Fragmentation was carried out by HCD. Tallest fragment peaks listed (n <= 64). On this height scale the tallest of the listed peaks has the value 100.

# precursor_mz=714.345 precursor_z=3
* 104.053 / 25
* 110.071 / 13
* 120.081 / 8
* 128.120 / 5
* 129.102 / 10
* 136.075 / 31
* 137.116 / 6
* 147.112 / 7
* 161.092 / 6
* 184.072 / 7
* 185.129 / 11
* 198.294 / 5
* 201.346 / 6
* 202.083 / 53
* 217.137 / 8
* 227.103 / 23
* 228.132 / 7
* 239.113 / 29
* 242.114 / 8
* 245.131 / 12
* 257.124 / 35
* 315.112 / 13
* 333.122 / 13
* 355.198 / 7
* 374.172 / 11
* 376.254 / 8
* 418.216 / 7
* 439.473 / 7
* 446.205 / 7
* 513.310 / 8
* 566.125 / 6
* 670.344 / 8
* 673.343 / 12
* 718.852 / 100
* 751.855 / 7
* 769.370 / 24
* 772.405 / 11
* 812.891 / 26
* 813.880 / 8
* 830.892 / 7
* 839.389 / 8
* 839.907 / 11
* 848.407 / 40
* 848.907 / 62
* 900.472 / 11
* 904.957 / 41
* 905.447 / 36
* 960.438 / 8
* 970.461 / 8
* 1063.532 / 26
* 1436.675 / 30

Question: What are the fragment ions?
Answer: 147.112 is y1 | 376.254 is y3 | 513.310 is y4 | 673.343 is y5 | 772.405 is y6 | 900.472 is y7 | 1063.532 is y8 | 718.852 is y11^2 | 769.370 is y12^2 | 812.891 is y13^2 | 848.407 is y14^2 | 904.957 is y15^2 | 970.461 is y16^2 | 202.083 is b3 | 333.122 is b4 | 446.205 is b5 | 129.102 is y1-H2O | 184.072 is b3-H2O | 315.112 is b4-H2O | 185.129 is internal LA | 217.137 is internal ML-CO | 227.103 is internal PE | 228.132 is internal QV | 239.113 is internal HT | 245.131 is internal ML | 374.172 is internal PEF | 104.053 is imm M | 110.071 is imm H | 120.081 is imm F | 136.075 is imm Y | 848.907 is y14^2 M+1

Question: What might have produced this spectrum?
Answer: GGSMLASTPEFYQVC[Carbamidomethyl]HTKK (prob. 99%)

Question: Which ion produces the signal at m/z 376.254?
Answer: m/z 376.254 is identified as y3, representing the last 3 residues (TKK), charge 1+.

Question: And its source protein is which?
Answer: Actin-related protein 3 (ACTR3, P61158), residues 380 to 398.

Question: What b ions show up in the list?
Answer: b3, b4 and b5.